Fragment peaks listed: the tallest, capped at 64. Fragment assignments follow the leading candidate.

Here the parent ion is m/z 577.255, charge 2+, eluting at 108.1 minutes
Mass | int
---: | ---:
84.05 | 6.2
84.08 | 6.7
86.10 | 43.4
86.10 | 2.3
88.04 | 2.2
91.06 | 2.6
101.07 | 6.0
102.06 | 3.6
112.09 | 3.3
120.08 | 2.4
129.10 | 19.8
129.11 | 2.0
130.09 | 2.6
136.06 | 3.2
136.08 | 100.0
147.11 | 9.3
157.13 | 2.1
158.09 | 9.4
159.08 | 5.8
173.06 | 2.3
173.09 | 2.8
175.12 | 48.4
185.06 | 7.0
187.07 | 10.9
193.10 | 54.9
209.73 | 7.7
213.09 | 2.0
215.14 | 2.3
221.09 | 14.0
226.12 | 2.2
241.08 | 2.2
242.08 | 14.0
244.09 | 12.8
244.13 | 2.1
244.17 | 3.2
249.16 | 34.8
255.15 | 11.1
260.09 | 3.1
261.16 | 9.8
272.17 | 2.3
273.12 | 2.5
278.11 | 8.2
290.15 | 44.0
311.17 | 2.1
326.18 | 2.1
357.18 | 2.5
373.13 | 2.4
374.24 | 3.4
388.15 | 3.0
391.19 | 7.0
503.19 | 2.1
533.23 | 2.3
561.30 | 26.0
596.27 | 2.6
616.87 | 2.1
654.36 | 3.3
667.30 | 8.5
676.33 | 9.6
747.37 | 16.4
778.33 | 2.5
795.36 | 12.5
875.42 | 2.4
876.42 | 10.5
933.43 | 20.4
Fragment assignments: 175.12 y1 +R | 391.19 y3 +SE | 561.30 y5 +GL | 676.33 y6 +D | 747.37 y7 +A | 876.42 y8 +E | 933.43 y9 +G | 221.09 b2 +GY | 278.11 b3 +G | 158.09 y1-NH3 | 193.10 a2 | 159.08 internal GE-CO | 173.06 internal DG | 187.07 internal GE | 244.09 internal ADG | 357.18 internal ADGL | 373.13 internal GEAD | 84.05 Imm-E-H2O | 86.10 Imm-L/I | 88.04 Imm-D | 102.06 Imm-E | 112.09 Imm-R-NH3 | 129.11 Imm-R | 136.08 Imm-Y
Top candidate: GYGEADGLSER
ID confidence: 0.99
Elemental formula: C47H72N14O20; Monoisotopic mass: 1152.5047 Da; Matched intensity: 62%; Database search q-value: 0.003; Stretches of unproven order: G1-Y2, G7-L8, S9-E10

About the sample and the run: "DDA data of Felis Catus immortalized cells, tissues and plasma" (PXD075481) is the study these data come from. Species sampled: Felis catus. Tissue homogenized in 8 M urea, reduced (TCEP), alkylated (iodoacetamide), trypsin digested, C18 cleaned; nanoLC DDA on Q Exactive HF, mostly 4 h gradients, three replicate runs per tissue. Experimental condition: material: brain tissue; health: healthy. Proteolysis: trypsin. Fragmentation: HCD; instrument: Q Exactive HF.